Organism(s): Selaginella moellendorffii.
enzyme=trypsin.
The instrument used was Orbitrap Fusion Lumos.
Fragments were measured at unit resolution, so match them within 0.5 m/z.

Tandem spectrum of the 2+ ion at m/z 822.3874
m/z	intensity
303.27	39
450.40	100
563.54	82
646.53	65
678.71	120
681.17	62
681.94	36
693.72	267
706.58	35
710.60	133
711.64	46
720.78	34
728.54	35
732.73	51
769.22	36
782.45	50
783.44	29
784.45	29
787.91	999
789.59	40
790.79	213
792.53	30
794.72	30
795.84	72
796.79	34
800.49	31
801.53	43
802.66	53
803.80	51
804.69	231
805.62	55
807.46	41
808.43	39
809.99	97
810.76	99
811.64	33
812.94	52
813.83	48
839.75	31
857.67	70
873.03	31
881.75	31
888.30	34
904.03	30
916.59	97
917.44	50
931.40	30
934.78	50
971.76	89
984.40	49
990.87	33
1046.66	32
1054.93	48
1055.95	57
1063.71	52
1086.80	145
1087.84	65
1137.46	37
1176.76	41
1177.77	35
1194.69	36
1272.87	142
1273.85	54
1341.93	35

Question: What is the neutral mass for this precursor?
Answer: Taking the proton mass 1.00728 off the m/z and then multiplying by 2 gives 1642.760 Da.

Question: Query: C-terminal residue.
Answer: Arginine, written R.

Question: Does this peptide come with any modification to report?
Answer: No modification to report.

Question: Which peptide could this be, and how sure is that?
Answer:
- EEIGEDNFFLFGAR, high

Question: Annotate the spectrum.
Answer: [(693.72, "y12++"), (1086.80, "y9+"), (1272.87, "y11+"), (710.60, "y6+"), (450.40, "y4+"), (916.59, "b8-H2O+"), (971.76, "y8+"), (563.54, "y5+"), (857.67, "y7+"), (1087.84, "y9+ M+1"), (1273.85, "y11+ M+1"), (1063.71, "b9-H2O+"), (917.44, "b8-H2O+ M+1"), (711.64, "y6+ M+1"), (1176.76, "b10-H2O+"), (303.27, "y3+"), (1194.69, "b10+"), (1341.93, "b11+")]

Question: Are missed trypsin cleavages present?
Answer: Missed sites: 0.

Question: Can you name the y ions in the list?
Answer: y3, y4, y5, y6, y7, y8, y9, y11 and y12.

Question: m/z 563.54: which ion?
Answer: The peak at m/z 563.54 is assigned to y5+, which represents the last 5 residues (LFGAR), charge 1+.

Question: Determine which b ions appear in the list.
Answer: b10 and b11.